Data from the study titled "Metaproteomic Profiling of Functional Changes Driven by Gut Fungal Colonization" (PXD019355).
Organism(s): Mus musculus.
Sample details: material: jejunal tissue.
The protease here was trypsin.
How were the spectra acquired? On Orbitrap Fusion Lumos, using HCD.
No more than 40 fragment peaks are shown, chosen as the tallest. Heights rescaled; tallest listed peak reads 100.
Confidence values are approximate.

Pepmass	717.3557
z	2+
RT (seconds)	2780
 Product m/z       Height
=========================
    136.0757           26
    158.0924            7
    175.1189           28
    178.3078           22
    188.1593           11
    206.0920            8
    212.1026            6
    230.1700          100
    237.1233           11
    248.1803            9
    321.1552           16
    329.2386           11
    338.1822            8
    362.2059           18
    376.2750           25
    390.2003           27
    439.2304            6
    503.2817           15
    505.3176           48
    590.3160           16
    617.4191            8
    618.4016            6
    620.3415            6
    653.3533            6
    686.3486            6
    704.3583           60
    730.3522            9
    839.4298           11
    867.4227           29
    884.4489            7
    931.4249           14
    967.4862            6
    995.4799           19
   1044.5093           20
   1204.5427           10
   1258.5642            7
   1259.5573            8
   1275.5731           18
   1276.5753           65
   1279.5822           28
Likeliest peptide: (tmt)-C(cam)LSNYQTYR - 99%
Elemental formula: C59[13C]4H97N16[15N]O19S; Calculated mass: 1432.6972 Da; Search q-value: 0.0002; Source protein: Chymotrypsin-like elastase family member 2A (Cela2a, P05208); Protein's organism: Mus musculus; Precursor neutral mass: 1432.697 Da; Peptide ends: one end was not made by the enzyme; Order not fixed by the main ion series: none
Ions assigned:
  136.0757 immonium Y
  158.0924 y1-NH3
  175.1189 y1
  230.1700 whole tag
  321.1552 y2-NH3
  338.1822 y2
  362.2059 a1
  390.2003 b1
  439.2304 y3
  503.2817 b2
  590.3160 b3
  686.3486 b4-H2O
  704.3583 b4
  730.3522 y5
  839.4298 a5
  867.4227 b5
  931.4249 y7
  967.4862 a6
  995.4799 b6
  1044.5093 y8